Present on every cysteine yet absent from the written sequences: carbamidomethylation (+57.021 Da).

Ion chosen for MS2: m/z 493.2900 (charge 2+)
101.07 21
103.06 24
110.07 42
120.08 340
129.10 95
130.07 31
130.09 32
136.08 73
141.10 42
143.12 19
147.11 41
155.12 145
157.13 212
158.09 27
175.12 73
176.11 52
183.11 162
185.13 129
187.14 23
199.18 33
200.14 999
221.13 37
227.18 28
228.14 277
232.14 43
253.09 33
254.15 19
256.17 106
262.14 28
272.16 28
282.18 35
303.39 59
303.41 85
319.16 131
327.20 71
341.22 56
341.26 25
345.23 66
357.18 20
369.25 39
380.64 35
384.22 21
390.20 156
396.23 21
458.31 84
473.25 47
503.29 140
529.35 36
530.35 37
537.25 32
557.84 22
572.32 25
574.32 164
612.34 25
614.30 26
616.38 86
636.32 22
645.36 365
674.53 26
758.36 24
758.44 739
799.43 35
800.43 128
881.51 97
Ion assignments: y1 +K = 147.11 | y2 +D = 262.14 | y3 +G = 319.16 | y4 +A = 390.20 | y5 +L = 503.29 | y6 +A = 574.32 | y7 +A = 645.36 | y8 +L = 758.44 | b2 +NI = 228.14 | b3 +L = 341.22 | y1-H2O = 129.10 | y1-NH3 = 130.09 | a2 = 200.14 | int. LA-CO = 157.13 | int. LA = 185.13 | int. IL-CO = 199.18 | int. IL = 227.18 | int. LAA = 256.17 | int. AALA = 327.20 | int. LAGD = 357.18 | int. ILAA = 369.25
What it could be:
1. NILAALAGDK | 99%
Modified residues: none | Molecular formula: C43H76N12O14 | Neutral mass: 984.565 Da

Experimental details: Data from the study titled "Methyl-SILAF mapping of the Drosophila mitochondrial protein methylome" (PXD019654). Sample from Drosophila melanogaster. Protein cleavage by trypsin. Fragmentation by HCD.